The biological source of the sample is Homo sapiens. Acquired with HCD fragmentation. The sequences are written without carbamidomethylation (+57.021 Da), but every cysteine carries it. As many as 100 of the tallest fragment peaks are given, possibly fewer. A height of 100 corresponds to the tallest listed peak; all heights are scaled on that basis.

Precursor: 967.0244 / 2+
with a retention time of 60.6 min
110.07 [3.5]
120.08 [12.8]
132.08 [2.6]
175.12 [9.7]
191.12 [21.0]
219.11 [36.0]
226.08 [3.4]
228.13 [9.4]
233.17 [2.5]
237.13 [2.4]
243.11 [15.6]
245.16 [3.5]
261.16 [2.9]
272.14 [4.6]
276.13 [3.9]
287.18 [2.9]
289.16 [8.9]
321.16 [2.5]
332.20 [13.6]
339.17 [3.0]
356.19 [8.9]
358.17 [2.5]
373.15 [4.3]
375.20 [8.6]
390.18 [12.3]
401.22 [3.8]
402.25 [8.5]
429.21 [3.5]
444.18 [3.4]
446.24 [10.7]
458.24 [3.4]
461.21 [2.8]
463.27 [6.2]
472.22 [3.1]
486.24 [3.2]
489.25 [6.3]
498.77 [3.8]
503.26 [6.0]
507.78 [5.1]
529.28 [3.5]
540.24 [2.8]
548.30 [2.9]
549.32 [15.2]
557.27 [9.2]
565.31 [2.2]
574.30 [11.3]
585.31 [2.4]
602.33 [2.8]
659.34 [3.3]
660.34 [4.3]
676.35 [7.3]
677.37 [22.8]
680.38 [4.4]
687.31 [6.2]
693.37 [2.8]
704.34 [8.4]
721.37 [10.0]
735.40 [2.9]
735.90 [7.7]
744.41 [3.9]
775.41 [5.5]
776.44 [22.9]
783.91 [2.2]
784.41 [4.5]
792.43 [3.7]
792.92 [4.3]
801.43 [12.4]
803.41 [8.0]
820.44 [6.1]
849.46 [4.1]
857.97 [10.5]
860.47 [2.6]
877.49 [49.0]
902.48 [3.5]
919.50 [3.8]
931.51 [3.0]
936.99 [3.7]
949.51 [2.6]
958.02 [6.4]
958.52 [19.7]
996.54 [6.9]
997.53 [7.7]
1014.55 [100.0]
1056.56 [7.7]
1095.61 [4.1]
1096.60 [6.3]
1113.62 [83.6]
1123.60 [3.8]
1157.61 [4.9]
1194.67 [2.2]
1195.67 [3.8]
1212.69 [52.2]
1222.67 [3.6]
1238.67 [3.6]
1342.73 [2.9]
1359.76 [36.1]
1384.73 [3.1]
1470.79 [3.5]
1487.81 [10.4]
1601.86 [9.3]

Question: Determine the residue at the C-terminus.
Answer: Residue: arginine (R).

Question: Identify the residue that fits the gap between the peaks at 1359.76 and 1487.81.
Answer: Difference 128.05, in line with glutamine (Q) (residue mass 128.06).

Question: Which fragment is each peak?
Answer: 1014.55 y_8 | 1113.62 y_9 | 1212.69 y_10 | 877.49 y_7 | 1359.76 y_11 | 219.11 b_2 | 776.44 y_6 | 677.37 y_5 | 191.12 a_2 | 958.52 precursor-NH3²⁺ | 243.11 int(NQ) | 549.32 y_4 | 332.20 b_3 | 120.08 immonium F | 801.43 y_13²⁺ | 390.18 int(NQF) | 574.30 b_5 | 446.24 b_4 | 857.97 y_14²⁺ | 1487.81 y_12 | 721.37 b_6 | 175.12 y_1 | 228.13 int(LN) | 1601.86 y_13 | 557.27 b_5-NH3 | 289.16 y_2 | 356.19 int(LNQ) | 375.20 int(FLN) | 402.25 y_3 | 704.34 b_6-NH3 | 803.41 b_7-NH3 | 997.53 y_8-NH3 | 1056.56 b_9 | 735.90 y_12-NH3²⁺ | 996.54 y_8-H2O | 958.02 precursor-H2O²⁺ | 489.25 int(NQFV) | 1096.60 y_9-NH3 | 820.44 b_7 | 503.26 int(FLNQ) | 507.78 y_8²⁺ | 1157.61 b_10 | 272.14 y_2-NH3 | 680.38 y_11²⁺ | 660.34 y_5-NH3 | 792.92 y_13-NH3²⁺ | 1095.61 y_9-H2O | 849.46 y_14-NH3²⁺ | 744.41 y_12²⁺ | 276.13 int(QF) | 919.50 b_8 | 498.77 y_8-H2O²⁺ | 1195.67 y_10-NH3 | 792.43 y_13-H2O²⁺ | 1238.67 b_11-H2O | 902.48 b_8-NH3 | 429.21 b_4-NH3 | 110.07 immonium H | 1470.79 y_12-NH3 | 1384.73 b_12 | 931.51 y_15²⁺ | 261.16 int(FL) | 1342.73 y_11-NH3 | 735.40 y_12-H2O²⁺ | 693.37 a_6 | 860.47 y_7-NH3 | 233.17 int(FL-CO) | 237.13 int(VH) | 1194.67 y_10-H2O

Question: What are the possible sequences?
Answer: AFLNQFVVHTVQFLNR 0.99

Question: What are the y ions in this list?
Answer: y1, y2, y3, y4, y5, y6, y7, y8, y9, y10, y11, y12, y13, y14 and y15.

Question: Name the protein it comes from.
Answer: WASH complex subunit 3 (WASHC3, Q9Y3C0), residues 28 to 43.

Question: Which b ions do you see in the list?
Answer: b2, b3, b4, b5, b6, b7, b8, b9, b10 and b12.